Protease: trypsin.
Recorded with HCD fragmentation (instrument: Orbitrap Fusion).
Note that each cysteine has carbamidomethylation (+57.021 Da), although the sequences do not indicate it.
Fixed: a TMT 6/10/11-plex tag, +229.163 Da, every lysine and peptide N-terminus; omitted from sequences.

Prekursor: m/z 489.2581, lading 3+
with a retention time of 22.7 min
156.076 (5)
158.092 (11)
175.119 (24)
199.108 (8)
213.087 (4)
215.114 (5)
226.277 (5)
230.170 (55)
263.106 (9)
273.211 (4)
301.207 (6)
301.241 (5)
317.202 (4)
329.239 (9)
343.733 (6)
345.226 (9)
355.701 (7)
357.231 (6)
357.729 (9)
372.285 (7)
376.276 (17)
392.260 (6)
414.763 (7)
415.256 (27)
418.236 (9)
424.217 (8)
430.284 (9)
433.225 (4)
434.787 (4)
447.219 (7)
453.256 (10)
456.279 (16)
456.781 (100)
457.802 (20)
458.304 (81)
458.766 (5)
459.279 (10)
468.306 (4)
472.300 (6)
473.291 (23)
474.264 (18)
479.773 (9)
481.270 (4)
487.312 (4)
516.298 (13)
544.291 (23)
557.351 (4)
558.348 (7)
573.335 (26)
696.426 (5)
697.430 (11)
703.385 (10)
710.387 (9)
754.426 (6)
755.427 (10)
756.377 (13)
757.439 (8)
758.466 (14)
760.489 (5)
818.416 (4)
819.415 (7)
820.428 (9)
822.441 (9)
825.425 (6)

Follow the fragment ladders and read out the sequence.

The neutral mass calculated from the precursor m/z 489.2581 and charge 3+ is 1464.752 Da.

For the y series, read from the C-terminus and start from water plus a proton (19.018):
y1 175.119: +156.101 = R
y3 345.226: +170.107 = a gap that may be A + V, or G + L/I (this step gives no order)
y4 474.264: +129.038 = E
y5 573.335: +99.071 = V
y6 710.387: +137.052 = H
y7 825.425: +115.038 = tentatively D
Final y -> MH+: 640.33 = a gap (residues unknown)

Stepping through the b ions from the N-terminus, beginning from a proton (1.007):
b1 301.207: +300.200 = A with the terminal +229.16
b2 415.256: +114.049 = N
b3 544.291: +129.035 = E
b5 756.377: +212.086 = a gap that may be D + P (this step gives no order)

From b 544.291, y 825.425 and the neutral mass: 97.05 = P

Sequence with mass gaps: ANEP(115.038 Da)HVE(170.107 Da)R.

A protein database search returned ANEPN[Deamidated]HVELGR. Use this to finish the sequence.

N[Deamidated] weighs 115.027, for the gap of 115.038.
LG weighs 170.106, for the gap of 170.107.
Total: 1464.752 Da calculated, 1464.752 Da from the precursor.

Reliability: very strong, 99%
Peaks accounted for:
- y1, 175.119
- y3, 345.226
- y4, 474.264
- y5, 573.335
- y6, 710.387
- y6 2+, 355.701
- y7, 825.425
- b1, 301.207
- b2, 415.256
- b3, 544.291
- b5, 756.377
- b6 2+, 447.219
- y1-NH3, 158.092
- y2-NH3, 215.114
- a1, 273.211
- a3, 516.298
- cleaved tag, 230.170